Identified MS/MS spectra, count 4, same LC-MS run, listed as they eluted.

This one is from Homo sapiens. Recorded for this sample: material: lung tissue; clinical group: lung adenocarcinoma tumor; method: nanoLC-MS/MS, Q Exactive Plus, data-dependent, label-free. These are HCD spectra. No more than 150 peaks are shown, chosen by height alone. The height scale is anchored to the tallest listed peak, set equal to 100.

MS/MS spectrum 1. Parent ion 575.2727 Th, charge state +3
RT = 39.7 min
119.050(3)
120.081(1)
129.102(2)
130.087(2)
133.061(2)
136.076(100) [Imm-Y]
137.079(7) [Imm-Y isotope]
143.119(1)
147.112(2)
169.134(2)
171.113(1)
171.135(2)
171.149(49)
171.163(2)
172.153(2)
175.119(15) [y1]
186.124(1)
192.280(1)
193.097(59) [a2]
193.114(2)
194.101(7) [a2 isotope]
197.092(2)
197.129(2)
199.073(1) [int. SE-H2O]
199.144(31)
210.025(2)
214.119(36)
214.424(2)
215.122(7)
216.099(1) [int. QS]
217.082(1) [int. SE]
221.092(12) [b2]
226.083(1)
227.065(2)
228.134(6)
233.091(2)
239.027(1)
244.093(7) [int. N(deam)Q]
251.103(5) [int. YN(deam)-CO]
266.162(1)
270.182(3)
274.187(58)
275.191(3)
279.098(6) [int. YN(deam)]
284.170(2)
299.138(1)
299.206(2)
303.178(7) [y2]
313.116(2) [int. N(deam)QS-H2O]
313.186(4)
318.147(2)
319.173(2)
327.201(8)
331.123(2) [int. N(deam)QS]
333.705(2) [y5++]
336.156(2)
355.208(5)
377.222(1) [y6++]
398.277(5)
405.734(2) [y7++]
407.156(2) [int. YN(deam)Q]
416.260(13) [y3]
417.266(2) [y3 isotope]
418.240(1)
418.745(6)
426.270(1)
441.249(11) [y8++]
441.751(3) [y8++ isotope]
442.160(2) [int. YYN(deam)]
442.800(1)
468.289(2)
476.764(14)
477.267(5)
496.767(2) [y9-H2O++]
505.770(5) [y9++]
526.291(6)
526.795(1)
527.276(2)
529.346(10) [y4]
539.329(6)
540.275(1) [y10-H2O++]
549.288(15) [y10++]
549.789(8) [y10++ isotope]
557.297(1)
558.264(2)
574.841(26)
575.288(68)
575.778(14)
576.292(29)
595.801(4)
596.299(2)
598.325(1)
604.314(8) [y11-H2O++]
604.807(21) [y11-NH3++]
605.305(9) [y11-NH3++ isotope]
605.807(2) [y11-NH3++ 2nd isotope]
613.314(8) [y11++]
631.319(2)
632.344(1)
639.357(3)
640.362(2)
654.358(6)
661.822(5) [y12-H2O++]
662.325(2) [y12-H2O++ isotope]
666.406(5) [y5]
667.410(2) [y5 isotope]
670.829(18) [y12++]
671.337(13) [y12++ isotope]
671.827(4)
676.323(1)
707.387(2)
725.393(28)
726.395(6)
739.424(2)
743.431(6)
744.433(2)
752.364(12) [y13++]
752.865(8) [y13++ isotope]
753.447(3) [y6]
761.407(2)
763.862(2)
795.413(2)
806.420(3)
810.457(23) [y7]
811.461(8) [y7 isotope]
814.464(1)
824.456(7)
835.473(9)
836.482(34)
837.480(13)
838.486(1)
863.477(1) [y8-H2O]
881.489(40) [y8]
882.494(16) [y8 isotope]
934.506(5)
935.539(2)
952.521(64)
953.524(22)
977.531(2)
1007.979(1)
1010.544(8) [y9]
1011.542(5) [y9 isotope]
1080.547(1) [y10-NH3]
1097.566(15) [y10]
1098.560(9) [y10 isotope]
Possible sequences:
* GYYN(deam)QSEAGSHIIQR, highly likely, 90%
* GYYNQ(deam)SEAGSHIIQR, less likely, 5%
The peaks do not settle the modification site.

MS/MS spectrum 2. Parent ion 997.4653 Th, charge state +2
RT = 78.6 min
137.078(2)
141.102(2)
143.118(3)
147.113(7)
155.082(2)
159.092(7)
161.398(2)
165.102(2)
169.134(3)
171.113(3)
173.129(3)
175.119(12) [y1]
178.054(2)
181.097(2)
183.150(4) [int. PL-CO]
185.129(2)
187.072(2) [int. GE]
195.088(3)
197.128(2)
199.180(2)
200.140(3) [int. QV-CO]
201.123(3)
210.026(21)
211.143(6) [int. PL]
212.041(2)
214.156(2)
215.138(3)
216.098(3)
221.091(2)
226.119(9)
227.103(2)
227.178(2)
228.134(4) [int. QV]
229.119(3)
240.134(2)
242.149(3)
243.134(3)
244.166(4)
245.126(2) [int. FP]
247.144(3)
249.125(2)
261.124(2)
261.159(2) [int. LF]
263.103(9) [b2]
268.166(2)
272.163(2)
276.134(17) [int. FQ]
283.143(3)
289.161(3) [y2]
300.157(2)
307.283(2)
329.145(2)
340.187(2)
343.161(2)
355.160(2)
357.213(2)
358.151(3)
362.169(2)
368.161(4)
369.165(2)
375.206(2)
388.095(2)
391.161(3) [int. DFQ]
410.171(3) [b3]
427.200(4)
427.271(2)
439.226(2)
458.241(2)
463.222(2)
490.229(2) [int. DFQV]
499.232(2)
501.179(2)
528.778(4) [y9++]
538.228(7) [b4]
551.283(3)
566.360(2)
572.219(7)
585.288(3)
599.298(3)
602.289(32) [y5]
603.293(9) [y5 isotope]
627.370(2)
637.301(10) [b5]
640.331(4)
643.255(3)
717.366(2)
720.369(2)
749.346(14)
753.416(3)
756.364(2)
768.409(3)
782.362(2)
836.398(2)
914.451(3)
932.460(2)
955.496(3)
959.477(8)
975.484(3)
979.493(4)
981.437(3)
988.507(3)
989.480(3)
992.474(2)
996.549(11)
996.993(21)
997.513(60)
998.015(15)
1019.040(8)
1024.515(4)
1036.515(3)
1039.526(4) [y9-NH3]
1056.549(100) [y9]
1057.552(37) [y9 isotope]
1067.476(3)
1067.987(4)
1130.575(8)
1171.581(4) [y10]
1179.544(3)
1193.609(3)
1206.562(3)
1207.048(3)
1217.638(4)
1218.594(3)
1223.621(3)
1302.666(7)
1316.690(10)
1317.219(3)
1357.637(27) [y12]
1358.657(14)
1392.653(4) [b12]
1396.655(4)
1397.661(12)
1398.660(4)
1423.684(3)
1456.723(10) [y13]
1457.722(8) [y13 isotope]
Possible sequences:
* FDFQVGEDPPLFPSENR, almost certain, 99%

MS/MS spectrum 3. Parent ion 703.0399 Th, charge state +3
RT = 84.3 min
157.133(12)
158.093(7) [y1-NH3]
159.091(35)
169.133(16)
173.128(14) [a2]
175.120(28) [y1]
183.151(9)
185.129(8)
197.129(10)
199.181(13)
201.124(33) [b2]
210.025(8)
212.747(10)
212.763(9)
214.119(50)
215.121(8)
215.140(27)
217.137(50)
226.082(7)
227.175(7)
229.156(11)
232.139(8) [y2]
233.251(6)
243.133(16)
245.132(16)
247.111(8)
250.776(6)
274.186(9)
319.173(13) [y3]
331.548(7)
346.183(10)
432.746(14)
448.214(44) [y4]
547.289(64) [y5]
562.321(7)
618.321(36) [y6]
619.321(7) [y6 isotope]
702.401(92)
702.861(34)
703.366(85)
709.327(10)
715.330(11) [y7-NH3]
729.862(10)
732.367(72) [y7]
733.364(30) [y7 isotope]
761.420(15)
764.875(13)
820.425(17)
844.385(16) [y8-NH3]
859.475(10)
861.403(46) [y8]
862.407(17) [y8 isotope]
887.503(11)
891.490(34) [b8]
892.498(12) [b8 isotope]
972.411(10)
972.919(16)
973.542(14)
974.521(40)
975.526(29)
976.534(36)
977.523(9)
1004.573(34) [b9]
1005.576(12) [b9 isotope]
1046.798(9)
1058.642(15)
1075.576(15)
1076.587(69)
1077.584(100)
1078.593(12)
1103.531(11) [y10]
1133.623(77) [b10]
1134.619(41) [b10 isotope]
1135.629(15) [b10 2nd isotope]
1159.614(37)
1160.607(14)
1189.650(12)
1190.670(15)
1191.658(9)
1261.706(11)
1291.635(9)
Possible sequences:
* SLLPHETLLEIENAVESGR, almost certain, 99%

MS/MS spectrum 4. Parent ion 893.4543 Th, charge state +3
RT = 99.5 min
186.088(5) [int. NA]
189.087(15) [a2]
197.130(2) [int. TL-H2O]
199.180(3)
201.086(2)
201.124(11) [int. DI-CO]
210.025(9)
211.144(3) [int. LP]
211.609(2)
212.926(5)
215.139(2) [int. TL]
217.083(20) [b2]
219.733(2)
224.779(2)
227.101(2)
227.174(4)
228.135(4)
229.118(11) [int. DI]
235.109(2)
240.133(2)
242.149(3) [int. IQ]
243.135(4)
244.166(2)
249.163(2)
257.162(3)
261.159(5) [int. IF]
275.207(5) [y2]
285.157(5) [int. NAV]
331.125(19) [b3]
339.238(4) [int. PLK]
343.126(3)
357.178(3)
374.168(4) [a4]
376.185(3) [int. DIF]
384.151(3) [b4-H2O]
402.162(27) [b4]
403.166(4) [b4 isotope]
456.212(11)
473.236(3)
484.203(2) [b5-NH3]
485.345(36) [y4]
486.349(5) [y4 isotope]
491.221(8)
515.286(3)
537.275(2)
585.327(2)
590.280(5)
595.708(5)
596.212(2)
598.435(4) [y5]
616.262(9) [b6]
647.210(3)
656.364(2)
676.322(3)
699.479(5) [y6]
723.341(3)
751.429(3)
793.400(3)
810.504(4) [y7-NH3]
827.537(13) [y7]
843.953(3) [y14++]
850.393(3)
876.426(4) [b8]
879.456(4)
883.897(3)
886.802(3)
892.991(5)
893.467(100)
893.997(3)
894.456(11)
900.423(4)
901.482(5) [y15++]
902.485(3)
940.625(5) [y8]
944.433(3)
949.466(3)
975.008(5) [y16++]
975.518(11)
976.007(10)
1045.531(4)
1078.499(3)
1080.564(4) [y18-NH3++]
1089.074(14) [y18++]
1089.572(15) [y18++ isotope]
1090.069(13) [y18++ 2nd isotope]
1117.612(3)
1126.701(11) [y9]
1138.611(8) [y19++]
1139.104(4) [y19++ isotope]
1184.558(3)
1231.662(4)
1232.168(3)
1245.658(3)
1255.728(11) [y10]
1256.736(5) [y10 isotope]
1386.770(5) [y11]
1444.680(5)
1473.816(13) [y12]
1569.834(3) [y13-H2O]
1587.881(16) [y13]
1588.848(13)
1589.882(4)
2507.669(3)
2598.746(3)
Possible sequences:
* SENAVDIFDVNSMEWIQTLPLKK via the M+1 peak, highly likely, 90%